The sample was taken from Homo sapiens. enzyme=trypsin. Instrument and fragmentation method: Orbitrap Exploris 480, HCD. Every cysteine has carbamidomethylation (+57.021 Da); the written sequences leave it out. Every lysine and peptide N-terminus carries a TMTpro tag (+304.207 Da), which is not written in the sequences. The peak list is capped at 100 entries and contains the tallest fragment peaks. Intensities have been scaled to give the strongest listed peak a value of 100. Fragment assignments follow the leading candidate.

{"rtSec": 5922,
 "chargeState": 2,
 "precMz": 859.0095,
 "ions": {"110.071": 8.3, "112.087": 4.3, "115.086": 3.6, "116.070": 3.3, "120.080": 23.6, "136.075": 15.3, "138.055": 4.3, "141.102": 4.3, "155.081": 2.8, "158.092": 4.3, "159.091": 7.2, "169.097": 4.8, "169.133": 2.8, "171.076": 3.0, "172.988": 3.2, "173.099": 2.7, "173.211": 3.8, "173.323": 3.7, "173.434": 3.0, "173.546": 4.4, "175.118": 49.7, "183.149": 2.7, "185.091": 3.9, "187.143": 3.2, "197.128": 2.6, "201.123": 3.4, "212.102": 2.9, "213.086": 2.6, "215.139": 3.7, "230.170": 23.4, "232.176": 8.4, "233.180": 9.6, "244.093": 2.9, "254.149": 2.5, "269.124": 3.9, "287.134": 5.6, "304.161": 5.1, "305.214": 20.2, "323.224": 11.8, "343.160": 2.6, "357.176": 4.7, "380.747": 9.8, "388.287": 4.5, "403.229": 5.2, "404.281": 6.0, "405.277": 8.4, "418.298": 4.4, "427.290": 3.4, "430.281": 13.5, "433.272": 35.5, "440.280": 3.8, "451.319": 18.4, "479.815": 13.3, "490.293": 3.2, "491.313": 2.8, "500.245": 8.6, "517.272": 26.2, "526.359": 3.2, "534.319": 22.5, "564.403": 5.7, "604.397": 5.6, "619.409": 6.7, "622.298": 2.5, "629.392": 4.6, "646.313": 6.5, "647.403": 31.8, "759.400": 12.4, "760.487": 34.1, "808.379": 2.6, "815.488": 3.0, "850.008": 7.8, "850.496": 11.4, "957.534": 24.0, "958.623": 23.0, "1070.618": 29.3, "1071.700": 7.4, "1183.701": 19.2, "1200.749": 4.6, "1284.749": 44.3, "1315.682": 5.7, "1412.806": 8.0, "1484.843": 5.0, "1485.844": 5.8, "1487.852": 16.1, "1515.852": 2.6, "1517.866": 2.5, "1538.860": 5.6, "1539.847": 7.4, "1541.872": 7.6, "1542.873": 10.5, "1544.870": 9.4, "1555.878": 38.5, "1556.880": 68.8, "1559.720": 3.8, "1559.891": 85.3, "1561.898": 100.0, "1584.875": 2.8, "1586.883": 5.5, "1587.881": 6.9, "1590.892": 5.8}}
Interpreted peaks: 175.118 -> y1 +R, 304.161 -> y2 +Q[Deamidated], 403.229 -> y3 +V, 517.272 -> y4 +N, 646.313 -> y5 +E, 759.400 -> y6 +L, 957.534 -> y8 +VV, 1070.618 -> y9 +I, 1183.701 -> y10 +I, 1284.749 -> y11 +T, 433.272 -> b1 +Q, 534.319 -> b2 +T, 647.403 -> b3 +I, 760.487 -> b4 +I, 958.623 -> b6 +VV, 1071.700 -> b7 +L, 1200.749 -> b8 +E, 158.092 -> y1-17, 287.134 -> y2-17, 500.245 -> y4-17, 629.392 -> b3-18, 405.277 -> a1, 619.409 -> a3, 850.008 -> precursor-18^2+, 850.496 -> precursor-17^2+, 343.160 -> internal ENV, 357.176 -> internal LEN, 427.290 -> internal TIIV, 112.087 -> imm R-17, 305.214 -> cleaved tag
Match: QTIIVVLENVQ[Deamidated]R [99%]
Elemental formula: C70[13C]7H134N18[15N]2O23
Matched intensity: 40%
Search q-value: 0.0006
Species: Homo sapiens
Observed mass: 1716.004 Da